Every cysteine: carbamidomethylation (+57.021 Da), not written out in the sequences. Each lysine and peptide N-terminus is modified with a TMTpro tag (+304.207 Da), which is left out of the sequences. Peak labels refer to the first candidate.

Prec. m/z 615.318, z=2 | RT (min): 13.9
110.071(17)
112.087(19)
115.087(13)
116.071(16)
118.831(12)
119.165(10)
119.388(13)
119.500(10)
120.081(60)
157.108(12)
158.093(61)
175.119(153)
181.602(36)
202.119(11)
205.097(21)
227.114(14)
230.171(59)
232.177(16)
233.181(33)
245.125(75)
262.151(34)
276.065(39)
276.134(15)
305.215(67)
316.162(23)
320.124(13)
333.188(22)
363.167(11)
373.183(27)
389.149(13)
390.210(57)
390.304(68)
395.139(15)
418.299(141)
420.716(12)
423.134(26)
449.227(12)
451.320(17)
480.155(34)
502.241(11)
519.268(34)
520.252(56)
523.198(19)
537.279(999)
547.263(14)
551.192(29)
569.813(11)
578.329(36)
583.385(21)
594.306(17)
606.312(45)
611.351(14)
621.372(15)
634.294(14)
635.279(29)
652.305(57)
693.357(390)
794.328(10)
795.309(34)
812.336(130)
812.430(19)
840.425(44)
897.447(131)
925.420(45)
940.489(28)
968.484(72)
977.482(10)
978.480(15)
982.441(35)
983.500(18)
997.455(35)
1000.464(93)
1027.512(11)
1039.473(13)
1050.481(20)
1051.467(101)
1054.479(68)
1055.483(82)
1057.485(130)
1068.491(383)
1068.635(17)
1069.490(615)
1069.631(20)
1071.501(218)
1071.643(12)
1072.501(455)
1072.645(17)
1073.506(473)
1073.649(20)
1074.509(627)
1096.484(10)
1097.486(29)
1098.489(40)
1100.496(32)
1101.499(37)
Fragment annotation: 175.12 y1, 262.15 y2, 333.19 y3, 390.21 y4, 537.28 y5, 652.31 y6, 812.34 y7, 418.30 b1, 578.33 b2, 693.36 b3, 840.43 b4, 897.45 b5, 968.48 b6, 157.11 y1-H2O, 158.09 y1-NH3, 245.13 y2-NH3, 316.16 y3-NH3, 373.18 y4-NH3, 519.27 y5-H2O, 520.25 y5-NH3, 634.29 y6-H2O, 635.28 y6-NH3, 794.33 y7-H2O, 795.31 y7-NH3, 390.30 a1, 812.43 a4, 940.49 a6, 606.31 p-H2O^2, 276.13 int FGA, 320.12 int DFG, 363.17 int FGAS, 423.13 int CDF, 480.16 int CDFG, 112.09 imm. R-NH3, 120.08 imm. F, 305.22 whole tag
Interpretation: ICDFGASR - very high, 99%
Elemental formula: C46[13C]7H85N13[15N]2O16S | Monoisotopic mass: 1228.6195 Da | Backbone bonds with an ion: 7 of 7 | Measured neutral mass: 1228.621 Da | Residues the ladder does not order: none

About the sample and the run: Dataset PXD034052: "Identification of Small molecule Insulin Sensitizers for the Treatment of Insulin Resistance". Source species: Mus musculus. Reduction, alkylation, SP3 cleanup, trypsin/Lys-C digestion, TMTpro-16plex labelling, pooling, basic pH reverse-phase fractionation (24 fractions, 12 analysed), stage-tip desalting, LC-MS/MS on Orbitrap Eclipse. Conditions of this sample: multiplex: pooled TMTpro-16plex channels of mixed experimental conditions. Proteins were subjected to digestion with trypsin. Recorded with HCD fragmentation (instrument: Orbitrap Eclipse).